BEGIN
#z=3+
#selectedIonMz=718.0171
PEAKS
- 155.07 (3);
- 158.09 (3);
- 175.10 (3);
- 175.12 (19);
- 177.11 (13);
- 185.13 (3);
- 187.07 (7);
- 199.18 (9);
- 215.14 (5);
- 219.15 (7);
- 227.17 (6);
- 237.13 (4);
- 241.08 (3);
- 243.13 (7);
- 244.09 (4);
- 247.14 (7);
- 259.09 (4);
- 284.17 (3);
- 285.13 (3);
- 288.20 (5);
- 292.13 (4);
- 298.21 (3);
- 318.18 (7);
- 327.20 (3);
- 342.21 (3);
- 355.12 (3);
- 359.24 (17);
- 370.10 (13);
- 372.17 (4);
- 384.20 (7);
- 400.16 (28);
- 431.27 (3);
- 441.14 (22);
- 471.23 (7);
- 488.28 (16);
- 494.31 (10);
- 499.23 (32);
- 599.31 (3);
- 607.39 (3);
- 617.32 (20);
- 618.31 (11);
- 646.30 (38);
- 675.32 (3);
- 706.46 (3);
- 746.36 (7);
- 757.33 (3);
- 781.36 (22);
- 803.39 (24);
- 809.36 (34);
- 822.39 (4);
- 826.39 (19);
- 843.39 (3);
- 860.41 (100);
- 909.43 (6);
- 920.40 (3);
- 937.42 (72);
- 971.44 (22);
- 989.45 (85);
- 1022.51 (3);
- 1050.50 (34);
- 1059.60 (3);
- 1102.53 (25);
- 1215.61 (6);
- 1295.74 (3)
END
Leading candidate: N[Deamidated]FHVFYQLLEGGEEEALR (prob. 0.95)
Modified residues: deamidation on N1
Precursor mass error: +1.0 ppm
Explained intensity: 84%
Bond coverage: 15 of 17
Species: Rattus norvegicus
Observed mass: 2151.029 Da
Annotation:
158.09  y1-NH3
175.12  y1
185.13  internal-AL
187.07  internal-EG
199.18  internal-LL-CO
215.14  internal-LE-CO
219.15  internal-VF-CO
227.17  internal-LL
237.13  internal-HV
241.08  internal-EE-H2O
243.13  internal-LE
244.09  internal-EGG
247.14  internal-VF
259.09  internal-EE
285.13  internal-FH
288.20  y2
292.13  internal-YQ
342.21  y3-NH3
359.24  y3
372.17  a3
384.20  internal-FHV
400.16  b3
471.23  a4
488.28  y4
499.23  b4
599.31  y5-H2O
617.32  y5
646.30  b5
675.32  b11²⁺
746.36  y6
781.36  a6
803.39  y7
809.36  b6
860.41  y8
909.43  a7
937.42  b7
971.44  y9-H2O
989.45  y9
1022.51  a8
1050.50  b8
1102.53  y10
1215.61  y11

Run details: The sample was sourced from Rattus norvegicus. Sample conditions: material: bone marrow mesenchymal stem cells (lysate); pull-down: anti-IPO7 antibody; extract: immunoprecipitate. Protein digestion was performed with trypsin. Acquisition instrument: Q Exactive. The software merged each recognised isotope cluster into one peak at charge 1.